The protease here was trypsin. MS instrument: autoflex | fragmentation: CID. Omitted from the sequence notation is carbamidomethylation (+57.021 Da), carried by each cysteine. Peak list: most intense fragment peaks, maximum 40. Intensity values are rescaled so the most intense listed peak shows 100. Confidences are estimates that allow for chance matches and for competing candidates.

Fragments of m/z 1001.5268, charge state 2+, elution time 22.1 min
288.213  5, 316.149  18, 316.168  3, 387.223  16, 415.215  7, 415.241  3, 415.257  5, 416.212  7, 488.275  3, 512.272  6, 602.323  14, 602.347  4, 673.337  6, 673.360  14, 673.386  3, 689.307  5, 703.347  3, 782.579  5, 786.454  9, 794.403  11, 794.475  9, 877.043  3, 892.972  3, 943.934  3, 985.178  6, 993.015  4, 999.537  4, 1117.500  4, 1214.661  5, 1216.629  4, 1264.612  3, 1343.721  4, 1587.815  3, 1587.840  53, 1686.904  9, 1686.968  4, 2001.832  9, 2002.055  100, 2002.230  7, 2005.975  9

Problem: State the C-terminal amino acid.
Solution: Arginine, R.

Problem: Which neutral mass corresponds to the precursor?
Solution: Subtract 1.00728 from the m/z and multiply the result by 2: 2001.039 Da.

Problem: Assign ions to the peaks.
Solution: [(316.149, "b3"), (387.223, "a4"), (415.215, "b4"), (488.275, "y4"), (512.272, "b5"), (602.323, "y5"), (673.360, "y6"), (786.454, "y7"), (892.972, "y16-NH3++"), (993.015, "p-NH3++"), (1214.661, "y11"), (1216.629, "b11"), (1343.721, "y12"), (1587.840, "y14"), (1686.904, "y15"), (2002.055, "p")]

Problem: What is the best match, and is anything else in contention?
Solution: SLDVPFETLDVLANEALR
Match confidence: 0.99

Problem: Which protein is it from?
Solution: Monothiol glutaredoxin-S7, chloroplastic (GRXS7, Q851Y7), residues 104 to 121.

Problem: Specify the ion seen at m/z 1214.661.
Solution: Peak at m/z 1214.661, assigned y11: the last 11 residues (TLDVLANEALR), charge 1+.